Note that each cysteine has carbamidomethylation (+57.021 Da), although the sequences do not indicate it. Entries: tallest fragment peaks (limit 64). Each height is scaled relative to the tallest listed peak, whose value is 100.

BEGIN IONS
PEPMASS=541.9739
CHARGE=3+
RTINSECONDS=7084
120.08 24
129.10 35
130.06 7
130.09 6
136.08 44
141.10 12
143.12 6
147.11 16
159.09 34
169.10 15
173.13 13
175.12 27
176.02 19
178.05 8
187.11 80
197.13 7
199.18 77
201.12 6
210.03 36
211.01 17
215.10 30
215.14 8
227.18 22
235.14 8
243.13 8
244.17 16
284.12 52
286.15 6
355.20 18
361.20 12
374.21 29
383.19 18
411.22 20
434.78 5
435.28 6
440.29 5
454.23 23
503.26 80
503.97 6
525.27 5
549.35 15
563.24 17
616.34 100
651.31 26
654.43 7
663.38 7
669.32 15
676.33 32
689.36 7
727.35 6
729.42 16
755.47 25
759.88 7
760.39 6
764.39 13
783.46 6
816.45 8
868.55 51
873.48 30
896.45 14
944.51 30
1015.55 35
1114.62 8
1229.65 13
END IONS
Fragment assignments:
175.12  y1
374.21  y3
503.26  y4
616.34  y5
729.42  y6
816.45  y7
873.48  y8
944.51  y9
1015.55  y10
1114.62  y11
1229.65  y12
227.18  b2
286.15  y2-NH3
199.18  a2
284.12  internal PAD
383.19  internal PADV
454.23  internal PADVA
525.27  internal PADVAA
Candidate peptides:
#1 LIPADVAAGSIIEAQR [0.99]
Formula: C71H122N20O23; Intensity explained: 43%; Species: Drosophila melanogaster; Stretches of unproven order: P3-A4, A14-Q15

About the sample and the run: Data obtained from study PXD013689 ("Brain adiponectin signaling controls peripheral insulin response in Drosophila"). Taxon: Drosophila melanogaster. Co-immunoprecipitation mass spectrometry was used to find endogenous interactors of the Drosophila adiponectin receptor (AdipoR). Myc-tagged AdipoR was pulled down with anti-Myc beads from larvae that express it ubiquitously. Wild-type larvae and larvae expressing an unrelated Myc-tagged seven-pass membrane protein (Smo-myc) served as negative controls, and co-expression with human adiponectin served as a positive control, each in triplicate. Anti-Myc µMACS immunoprecipitation from whole larval lysate, SDS elution, trypsin digestion, nanoLC-MS/MS on EASY-nLC 1000 with Q Exactive Plus; Mascot/Proline identification, spectral-count quantification with an edgeR negative-binomial test. Experimental condition: material: whole larvae lysate; extract: anti-Myc immunoprecipitation. The peptides result from digestion with trypsin.